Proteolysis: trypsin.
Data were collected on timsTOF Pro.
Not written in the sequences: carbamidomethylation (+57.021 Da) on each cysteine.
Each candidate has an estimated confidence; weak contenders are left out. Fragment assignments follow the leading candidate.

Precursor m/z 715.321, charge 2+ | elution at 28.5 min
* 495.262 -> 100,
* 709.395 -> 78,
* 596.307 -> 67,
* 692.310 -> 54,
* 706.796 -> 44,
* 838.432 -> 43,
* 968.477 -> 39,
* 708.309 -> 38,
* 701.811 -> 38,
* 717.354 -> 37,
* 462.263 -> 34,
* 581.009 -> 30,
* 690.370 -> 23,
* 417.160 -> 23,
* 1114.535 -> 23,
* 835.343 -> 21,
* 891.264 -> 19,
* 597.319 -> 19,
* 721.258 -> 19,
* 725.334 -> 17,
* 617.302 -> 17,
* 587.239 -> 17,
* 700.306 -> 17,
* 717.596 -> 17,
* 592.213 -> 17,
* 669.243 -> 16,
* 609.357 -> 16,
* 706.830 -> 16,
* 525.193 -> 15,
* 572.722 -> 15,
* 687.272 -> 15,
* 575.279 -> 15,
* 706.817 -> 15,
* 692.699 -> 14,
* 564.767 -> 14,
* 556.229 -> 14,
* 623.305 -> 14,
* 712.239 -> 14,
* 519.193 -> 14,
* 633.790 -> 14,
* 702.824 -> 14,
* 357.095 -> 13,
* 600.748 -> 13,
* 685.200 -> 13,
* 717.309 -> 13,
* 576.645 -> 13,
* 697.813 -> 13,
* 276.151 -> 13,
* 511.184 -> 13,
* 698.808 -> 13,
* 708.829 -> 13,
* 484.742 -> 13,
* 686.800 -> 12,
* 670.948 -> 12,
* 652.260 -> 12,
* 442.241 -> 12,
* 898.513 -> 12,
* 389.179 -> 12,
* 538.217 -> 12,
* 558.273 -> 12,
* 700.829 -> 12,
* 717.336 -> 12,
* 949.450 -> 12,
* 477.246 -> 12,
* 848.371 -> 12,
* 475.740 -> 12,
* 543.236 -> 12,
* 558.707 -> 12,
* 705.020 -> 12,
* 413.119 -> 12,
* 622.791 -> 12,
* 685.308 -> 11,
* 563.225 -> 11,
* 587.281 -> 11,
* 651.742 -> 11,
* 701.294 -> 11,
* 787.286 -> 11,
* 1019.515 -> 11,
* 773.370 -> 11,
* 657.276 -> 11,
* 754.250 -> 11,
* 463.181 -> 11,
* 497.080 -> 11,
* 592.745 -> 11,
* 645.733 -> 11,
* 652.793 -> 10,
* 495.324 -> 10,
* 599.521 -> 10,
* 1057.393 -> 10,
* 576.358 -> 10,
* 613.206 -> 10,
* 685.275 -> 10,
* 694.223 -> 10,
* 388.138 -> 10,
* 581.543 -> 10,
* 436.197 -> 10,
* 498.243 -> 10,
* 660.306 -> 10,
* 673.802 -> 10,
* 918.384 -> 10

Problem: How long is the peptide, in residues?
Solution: It has 13 residues.

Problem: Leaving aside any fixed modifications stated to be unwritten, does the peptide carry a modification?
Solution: No modifications to list.

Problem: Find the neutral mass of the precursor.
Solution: Subtract 1.00728 from the m/z and multiply the result by 2: 1428.627 Da.

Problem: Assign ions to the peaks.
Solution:
ion	m/z
y5	495.262
y6 +T	596.307
y7 +I	709.395
y8 +E	838.432
y10 +FE	1114.535
b4	463.181
b5 +E	592.213
b6 +E	721.258
parent-NH3++	706.817

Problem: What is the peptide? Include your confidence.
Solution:
1. GEEFEEITPGGHK - almost certain

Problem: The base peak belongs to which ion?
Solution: Ion: y5. m/z: 495.262. Corresponds to the last 5 residues (PGGHK), charge 1+.

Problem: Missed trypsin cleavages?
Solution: Missed sites: 0.

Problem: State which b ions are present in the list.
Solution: b4, b5 and b6.

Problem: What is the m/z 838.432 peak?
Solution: Ion y8 is the peak at m/z 838.432: the last 8 residues (EITPGGHK), charge 1+.